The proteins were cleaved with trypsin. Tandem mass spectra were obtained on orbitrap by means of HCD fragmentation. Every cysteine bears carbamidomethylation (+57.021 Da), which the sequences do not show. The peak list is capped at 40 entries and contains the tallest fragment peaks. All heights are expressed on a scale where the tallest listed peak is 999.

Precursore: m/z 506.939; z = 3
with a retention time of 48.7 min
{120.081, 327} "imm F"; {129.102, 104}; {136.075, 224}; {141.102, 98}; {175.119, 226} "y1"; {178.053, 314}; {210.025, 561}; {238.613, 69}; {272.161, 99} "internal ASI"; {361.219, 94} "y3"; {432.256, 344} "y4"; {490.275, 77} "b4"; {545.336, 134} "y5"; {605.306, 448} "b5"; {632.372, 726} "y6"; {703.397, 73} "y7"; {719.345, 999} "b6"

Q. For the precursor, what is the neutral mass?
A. Subtract 1.00728 from the m/z and multiply the result by 3: 1517.795 Da.

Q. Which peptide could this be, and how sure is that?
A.
1. RSFVDNPASIAVSR, probability 99%

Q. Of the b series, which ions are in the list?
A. b4, b5 and b6.

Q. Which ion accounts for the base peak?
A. The ion b6 gives the peak at m/z 719.345; it corresponds to the first 6 residues (RSFVDN), charge 1+.

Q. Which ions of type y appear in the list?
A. y1, y3, y4, y5, y6 and y7.

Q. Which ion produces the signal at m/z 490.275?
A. That peak, m/z 490.275, is b4: the first 4 residues (RSFV), charge 1+.